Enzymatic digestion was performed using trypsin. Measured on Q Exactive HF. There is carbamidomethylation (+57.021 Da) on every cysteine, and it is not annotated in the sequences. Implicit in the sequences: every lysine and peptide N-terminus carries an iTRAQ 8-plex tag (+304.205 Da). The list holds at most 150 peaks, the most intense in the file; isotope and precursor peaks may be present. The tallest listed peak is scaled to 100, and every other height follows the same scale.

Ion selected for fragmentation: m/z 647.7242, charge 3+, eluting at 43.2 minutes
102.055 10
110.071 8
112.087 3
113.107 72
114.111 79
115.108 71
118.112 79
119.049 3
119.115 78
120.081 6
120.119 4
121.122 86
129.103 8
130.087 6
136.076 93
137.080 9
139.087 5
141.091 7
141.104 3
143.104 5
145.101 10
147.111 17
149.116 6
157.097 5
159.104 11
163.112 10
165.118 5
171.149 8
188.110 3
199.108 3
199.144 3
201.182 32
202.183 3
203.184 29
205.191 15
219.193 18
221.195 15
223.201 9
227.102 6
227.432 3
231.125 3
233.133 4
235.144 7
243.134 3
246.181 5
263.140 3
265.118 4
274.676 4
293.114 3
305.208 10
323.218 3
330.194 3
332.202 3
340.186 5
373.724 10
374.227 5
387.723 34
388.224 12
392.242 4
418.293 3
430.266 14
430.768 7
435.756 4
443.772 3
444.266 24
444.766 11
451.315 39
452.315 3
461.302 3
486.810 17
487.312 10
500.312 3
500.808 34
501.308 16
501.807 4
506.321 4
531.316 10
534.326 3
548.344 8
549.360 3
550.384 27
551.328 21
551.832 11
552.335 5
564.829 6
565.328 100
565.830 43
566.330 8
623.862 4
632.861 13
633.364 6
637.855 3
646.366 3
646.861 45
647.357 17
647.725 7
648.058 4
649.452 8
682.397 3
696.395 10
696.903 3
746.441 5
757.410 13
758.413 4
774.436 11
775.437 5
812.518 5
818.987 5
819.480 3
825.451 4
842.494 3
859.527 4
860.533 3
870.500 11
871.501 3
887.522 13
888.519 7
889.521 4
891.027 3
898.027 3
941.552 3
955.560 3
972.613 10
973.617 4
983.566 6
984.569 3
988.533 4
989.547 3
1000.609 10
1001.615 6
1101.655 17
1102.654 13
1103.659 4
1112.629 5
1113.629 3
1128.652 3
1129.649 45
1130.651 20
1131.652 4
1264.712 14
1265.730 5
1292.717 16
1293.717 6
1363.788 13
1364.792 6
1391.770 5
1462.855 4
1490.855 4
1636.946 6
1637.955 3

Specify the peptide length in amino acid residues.
11 residues.

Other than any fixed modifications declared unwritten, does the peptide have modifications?
No.

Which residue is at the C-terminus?
Lysine, written K.

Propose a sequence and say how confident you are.
SRPELLEYVVK (prob. 99%)

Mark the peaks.
imm(E) 102.055; imm(R-NH3) 112.087; reporter 113.107; reporter 114.111; reporter 115.108; reporter 118.112; reporter 119.115; reporter 120.119; reporter 121.122; imm(Y) 136.076; imm(Y) isotope 137.080; internal VV-CO 171.149; internal PE-CO 199.108; internal VV 199.144; internal PE 227.102; internal YV-CO 235.144; internal EL 243.134; internal YV 263.140; internal EY-CO 265.118; b2 2+ 274.676; internal EY 293.114; internal PEL 340.186; b4 2+ 387.723; b4 2+ isotope 388.224; b1 392.242; b5-NH3 2+ 435.756; b5 2+ 444.266; b5 2+ isotope 444.766; y1 451.315; y1 isotope 452.315; b6 2+ 500.808; b6 2+ isotope 501.308; b6 2+ 2nd isotope 501.807; b2-NH3 531.316; b2 548.344; y2 550.384; b7 2+ 565.328; b7 2+ isotope 565.830; b7 2+ 2nd isotope 566.330; b8-H2O 2+ 637.855; prec 3+ 647.725; prec 3+ isotope 648.058; y3 649.452; b9 2+ 696.395; a4 746.441; b4-NH3 757.410; b4-NH3 isotope 758.413; b4 774.436; b4 isotope 775.437; y4 812.518; a5 859.527; a5 isotope 860.533; b5-NH3 870.500; b5-NH3 isotope 871.501; b5 887.522; b5 isotope 888.519; b5 2nd isotope 889.521; y5 941.552; a6 972.613; a6 isotope 973.617; b6-NH3 983.566; b6-NH3 isotope 984.569; b6 1000.609; b6 isotope 1001.615; a7 1101.655; a7 isotope 1102.654; a7 2nd isotope 1103.659; b7-NH3 1112.629; b7-NH3 isotope 1113.629; b7 1129.649; b7 isotope 1130.651; b7 2nd isotope 1131.652; a8 1264.712; b8 1292.717; b8 isotope 1293.717; a9 1363.788; a9 isotope 1364.792; b9 1391.770; a10 1462.855; b10 1490.855